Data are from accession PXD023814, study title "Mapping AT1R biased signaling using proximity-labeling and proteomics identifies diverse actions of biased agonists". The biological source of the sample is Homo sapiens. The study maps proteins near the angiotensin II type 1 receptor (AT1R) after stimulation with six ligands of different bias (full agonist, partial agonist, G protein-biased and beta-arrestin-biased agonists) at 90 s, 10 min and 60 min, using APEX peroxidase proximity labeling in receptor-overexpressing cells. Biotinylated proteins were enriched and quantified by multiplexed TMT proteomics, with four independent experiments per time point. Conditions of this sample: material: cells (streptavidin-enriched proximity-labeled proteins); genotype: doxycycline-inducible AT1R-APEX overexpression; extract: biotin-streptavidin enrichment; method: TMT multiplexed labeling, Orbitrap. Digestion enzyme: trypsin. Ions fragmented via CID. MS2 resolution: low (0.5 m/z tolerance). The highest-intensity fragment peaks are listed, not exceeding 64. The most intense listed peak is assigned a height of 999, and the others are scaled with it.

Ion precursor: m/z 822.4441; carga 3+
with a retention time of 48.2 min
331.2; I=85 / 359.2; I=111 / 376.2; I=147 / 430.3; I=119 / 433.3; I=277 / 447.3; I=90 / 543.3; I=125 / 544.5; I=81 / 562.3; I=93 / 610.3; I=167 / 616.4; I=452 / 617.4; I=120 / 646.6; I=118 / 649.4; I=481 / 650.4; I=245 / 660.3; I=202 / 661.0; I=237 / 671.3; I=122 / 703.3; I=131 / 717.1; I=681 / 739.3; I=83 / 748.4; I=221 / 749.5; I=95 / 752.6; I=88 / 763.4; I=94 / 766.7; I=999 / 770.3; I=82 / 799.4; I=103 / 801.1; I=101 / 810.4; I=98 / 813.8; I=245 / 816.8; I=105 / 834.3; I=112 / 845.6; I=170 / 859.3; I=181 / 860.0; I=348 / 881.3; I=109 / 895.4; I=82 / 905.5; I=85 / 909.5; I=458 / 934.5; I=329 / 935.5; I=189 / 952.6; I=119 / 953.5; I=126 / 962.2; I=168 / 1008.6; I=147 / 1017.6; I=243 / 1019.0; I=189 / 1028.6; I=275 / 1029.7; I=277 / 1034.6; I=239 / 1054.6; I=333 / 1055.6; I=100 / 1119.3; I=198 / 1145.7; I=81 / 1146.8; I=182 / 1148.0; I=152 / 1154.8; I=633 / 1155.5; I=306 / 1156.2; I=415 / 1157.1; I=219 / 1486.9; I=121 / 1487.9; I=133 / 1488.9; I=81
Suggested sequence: not identified
Observed mass: 2464.310 Da